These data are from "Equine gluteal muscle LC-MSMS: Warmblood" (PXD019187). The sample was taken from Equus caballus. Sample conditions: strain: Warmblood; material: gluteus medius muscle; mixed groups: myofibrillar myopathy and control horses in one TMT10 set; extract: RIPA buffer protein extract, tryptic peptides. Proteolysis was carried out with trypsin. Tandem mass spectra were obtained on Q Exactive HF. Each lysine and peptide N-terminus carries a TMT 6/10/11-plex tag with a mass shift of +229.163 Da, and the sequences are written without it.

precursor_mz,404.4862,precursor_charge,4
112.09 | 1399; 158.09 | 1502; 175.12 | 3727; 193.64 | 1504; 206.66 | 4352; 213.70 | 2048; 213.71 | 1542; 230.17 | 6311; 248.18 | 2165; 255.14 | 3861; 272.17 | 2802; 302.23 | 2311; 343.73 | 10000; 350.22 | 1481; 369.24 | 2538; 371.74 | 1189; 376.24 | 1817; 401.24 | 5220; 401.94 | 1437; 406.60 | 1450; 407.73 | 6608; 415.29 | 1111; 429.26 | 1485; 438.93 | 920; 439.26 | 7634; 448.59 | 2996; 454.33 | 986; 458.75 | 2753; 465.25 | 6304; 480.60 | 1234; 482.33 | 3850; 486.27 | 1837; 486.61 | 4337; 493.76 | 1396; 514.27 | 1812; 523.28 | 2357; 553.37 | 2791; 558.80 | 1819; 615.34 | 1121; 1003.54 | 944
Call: RIAEDDGKPR, probability 0.99
Mods: only the fixed ones
Elemental formula: C63[13C]8H121N19[15N]2O21
Calculated monoisotopic mass: 1613.9255 Da
Bonds covered: 9 of 9
Organism: Equus caballus
Residues whose order the peaks leave open: none
Annotated peaks:
112.09 → imm. R-NH3
158.09 → y1-NH3
175.12 → y1
193.64 → b1^2
230.17 → whole tag
255.14 → y2-NH3
272.17 → y2
343.73 → y4^2
350.22 → b4^2
401.24 → y5^2
407.73 → b5^2
415.29 → internal GK
448.59 → b8^3
458.75 → y6^2
465.25 → b6^2
482.33 → b2-NH3
493.76 → b7^2
514.27 → y7-H2O^2
523.28 → y7^2
553.37 → b3-NH3
558.80 → y8^2
615.34 → y9^2